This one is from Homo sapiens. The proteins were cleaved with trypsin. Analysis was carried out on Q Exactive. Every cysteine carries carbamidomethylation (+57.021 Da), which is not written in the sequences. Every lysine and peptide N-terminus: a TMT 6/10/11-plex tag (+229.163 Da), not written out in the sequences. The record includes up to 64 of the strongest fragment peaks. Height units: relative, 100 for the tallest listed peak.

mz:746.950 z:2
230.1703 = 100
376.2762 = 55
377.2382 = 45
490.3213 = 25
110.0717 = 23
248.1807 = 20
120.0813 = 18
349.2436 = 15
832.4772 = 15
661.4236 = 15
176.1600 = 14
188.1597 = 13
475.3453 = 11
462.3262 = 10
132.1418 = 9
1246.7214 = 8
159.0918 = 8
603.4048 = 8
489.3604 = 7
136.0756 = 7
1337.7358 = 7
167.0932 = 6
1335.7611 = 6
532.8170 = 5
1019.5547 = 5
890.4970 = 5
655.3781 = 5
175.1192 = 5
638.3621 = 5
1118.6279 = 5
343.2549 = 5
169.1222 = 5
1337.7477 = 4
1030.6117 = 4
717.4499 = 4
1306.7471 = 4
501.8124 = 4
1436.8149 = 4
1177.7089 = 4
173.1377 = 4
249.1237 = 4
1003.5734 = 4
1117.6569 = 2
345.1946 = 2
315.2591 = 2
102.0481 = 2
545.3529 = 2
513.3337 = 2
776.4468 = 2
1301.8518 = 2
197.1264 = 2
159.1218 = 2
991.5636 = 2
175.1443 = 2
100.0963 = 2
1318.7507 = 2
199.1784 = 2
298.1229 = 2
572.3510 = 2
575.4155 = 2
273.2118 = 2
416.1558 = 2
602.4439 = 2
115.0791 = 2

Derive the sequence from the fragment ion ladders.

For the precursor at m/z 746.950 in charge state 2+, the neutral mass is 1491.885 Da.

From the C-terminus, the y series, with water plus one proton (19.018) as its origin:
y1 376.2762: +357.2584 = K(+229.16)
y2 475.3453: +99.0691 = V
y3 661.4236: +186.0783 = W
y4 776.4468: +115.0232 = D
y5 890.4970: +114.0502 = N
y6 1003.5734: +113.0764 = L/I
Remaining mass between the last y ion and MH+: 489.32 = possibly F + L/I, after taking off the terminal +229.16 (order not shown)

The b series is read from the N-terminus and starts from a proton (1.007):
b1 377.2382: +376.2309 = F with the terminal +229.16
b2 490.3213: +113.0831 = L/I
b3 603.4048: +113.0835 = L/I
b4 717.4499: +114.0451 = N
b5 832.4772: +115.0273 = D
What remains between the final b ion and the whole peptide (MH+, less water)? 642.40 = a gap of unknown composition

Peptide: FIINDWVK | calculated mass: 1491.886 Da. The mass differences alone cannot distinguish L from I.

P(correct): 99%
Annotated peaks: 120.0813 = imm. F, 159.0918 = imm. W, 230.1703 = intact tag, 349.2436 = a1, 376.2762 = y1, 377.2382 = b1, 416.1558 = int(NDW), 462.3262 = a2, 475.3453 = y2, 490.3213 = b2, 575.4155 = a3, 603.4048 = b3, 661.4236 = y3, 717.4499 = b4, 776.4468 = y4, 832.4772 = b5, 890.4970 = y5, 1003.5734 = y6